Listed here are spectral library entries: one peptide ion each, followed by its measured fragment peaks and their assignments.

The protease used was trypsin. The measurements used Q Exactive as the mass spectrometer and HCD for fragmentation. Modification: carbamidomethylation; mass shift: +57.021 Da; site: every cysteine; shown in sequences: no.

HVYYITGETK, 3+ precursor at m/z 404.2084
102.056 16 imm(E)
110.072 87 imm(H)
120.081 43
129.103 29 y1-18
130.086 16 y1-17
136.076 78 imm(Y)
147.113 31 y1
148.061 27
157.133 10
159.077 9 int. TG
166.062 13
173.129 13
175.119 19
186.124 6
187.071 15 int. GE
201.087 9
204.135 44
208.795 9
209.141 30 a2
212.104 11
219.098 19
220.109 12
230.151 10 y2-18
237.135 100 b2
240.098 8
244.160 11
248.161 40 y2
258.109 7
263.113 10
268.140 10 y5^2
288.119 9 int. TGE
301.488 8
312.689 14
334.188 8
348.206 8
359.193 7 y3-18
376.719 16
382.188 31 b3-18
389.170 6 int. TGET
400.198 42 b3
417.739 17
421.982 6
428.234 7
431.736 11
434.224 31 y4
439.497 65
439.748 36
449.751 6
453.755 11
454.004 15
468.259 6
471.592 7
486.266 6
517.265 6 y5-18
535.272 89 y5
541.630 7
563.263 49 b4
566.304 8
570.640 20
588.312 6
622.298 8
648.353 7 y6
676.347 7 b5
709.345 7
ID confidence: 0.99